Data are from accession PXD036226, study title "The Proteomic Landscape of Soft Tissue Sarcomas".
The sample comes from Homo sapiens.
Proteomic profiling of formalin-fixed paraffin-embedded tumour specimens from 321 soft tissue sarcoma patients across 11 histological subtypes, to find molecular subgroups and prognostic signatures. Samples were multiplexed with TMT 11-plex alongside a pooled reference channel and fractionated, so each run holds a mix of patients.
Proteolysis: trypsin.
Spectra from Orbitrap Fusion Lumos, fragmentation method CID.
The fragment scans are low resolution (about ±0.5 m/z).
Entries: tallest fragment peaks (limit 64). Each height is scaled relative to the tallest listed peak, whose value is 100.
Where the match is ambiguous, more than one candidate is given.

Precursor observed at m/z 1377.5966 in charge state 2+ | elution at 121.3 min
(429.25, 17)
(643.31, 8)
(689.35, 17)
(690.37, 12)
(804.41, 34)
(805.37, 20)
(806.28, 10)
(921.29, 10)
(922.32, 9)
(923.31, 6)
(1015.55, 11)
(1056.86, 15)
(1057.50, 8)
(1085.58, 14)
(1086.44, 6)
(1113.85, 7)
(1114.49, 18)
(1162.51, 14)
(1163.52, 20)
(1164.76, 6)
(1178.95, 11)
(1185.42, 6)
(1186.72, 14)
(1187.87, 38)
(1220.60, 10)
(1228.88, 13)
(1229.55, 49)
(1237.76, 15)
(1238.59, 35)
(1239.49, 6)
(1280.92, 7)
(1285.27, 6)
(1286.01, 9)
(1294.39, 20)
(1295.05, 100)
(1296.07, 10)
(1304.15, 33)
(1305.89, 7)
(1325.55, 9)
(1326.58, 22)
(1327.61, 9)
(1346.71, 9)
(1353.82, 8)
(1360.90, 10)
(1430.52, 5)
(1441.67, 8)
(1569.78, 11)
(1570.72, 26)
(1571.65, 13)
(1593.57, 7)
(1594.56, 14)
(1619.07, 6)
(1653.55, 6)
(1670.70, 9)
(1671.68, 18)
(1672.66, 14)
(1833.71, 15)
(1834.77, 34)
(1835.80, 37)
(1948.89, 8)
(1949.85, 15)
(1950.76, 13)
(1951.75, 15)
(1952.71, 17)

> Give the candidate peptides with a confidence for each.
  [TMT6plex]-AQPYDPNFYDETYDYGGFTMM, high, 99%

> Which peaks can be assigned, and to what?
m/z 643.31: y(6)
m/z 806.28: y(7)
m/z 921.29: y(8)
m/z 1185.42: y(10)
m/z 1950.76: y(16)
m/z 429.25: b(2)
m/z 689.35: b(4)
m/z 804.41: b(5)
m/z 1015.55: b(7)
m/z 1162.51: b(8)
m/z 1325.55: b(9)
m/z 1569.78: b(11)
m/z 1670.70: b(12)
m/z 1833.71: b(13)
m/z 1948.89: b(14)
m/z 1653.55: b(12)-17
m/z 805.37: b(5) M+1
m/z 1951.75: y(16) M+1

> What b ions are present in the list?
b2, b4, b5, b7, b8, b9, b11, b12, b13 and b14.

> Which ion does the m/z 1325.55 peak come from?
The peak at m/z 1325.55 is the ion b(9), which here means the first 9 residues (AQPYDPNFY), charge 1+.

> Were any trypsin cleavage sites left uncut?
No site was missed.

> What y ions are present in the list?
y6, y7, y8, y10 and y16.